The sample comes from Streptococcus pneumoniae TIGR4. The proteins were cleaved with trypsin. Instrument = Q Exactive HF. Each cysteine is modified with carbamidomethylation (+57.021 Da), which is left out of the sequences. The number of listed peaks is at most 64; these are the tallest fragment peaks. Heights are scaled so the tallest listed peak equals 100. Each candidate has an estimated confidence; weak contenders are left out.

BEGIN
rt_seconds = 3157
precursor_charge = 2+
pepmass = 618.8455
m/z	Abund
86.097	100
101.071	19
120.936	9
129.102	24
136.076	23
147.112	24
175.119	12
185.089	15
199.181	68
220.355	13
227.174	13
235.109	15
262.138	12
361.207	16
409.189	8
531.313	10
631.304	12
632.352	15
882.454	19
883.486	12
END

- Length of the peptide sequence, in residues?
  A total of 11 residues.

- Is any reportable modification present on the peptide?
  No.

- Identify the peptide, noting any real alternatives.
  IIQSYTGIVDK
Conf.: 0.99

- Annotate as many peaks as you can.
  86.097 [immonium L/I], 101.071 [immonium Q], 129.102 [y1-H2O], 136.076 [immonium Y], 147.112 [y1], 199.181 [a2], 227.174 [b2], 262.138 [y2], 361.207 [y3], 531.313 [y5], 632.352 [y6], 882.454 [y8]